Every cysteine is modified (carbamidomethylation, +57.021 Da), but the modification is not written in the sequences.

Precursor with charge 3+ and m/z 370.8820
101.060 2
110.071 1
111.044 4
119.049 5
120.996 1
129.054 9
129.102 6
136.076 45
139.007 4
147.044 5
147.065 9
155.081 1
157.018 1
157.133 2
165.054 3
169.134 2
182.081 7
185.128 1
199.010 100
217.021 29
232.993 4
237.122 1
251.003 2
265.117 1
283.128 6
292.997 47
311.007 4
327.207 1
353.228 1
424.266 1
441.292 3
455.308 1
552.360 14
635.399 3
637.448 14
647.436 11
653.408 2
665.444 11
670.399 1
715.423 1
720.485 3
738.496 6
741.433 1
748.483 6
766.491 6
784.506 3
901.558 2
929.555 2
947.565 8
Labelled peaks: {"Imm-Y": 136.08, "b5": 552.36, "a6": 637.45, "b6-H2O": 647.44, "b6": 665.44, "y1": 182.08, "b7-H2O": 748.48, "a7": 738.50, "b7": 766.49, "a8": 901.56, "b8": 929.56, "a2": 169.13, "internal VRAK": 455.31, "b3": 353.23, "b4": 424.27}
Best candidate: PVRAKITYY (confident)
Elemental formula: C53H83N13O13
Theoretical neutral mass: 1109.6233 Da
Explained intensity: 32%
Cleavages seen: 6 of 8

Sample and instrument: Sample conditions: organism: Homo sapiens infected with Mycobacterium bovis BCG; strain: THP-1; material: macrophage-like cells (PMA-differentiated); treatment: infection with BCG-GFP; extract: HLA class I-bound peptides (W6/32 immunoprecipitation); fraction: pooled odd HPLC fractions. Protease treatment was omitted before the peptides were measured. Acquired on Orbitrap Fusion Lumos.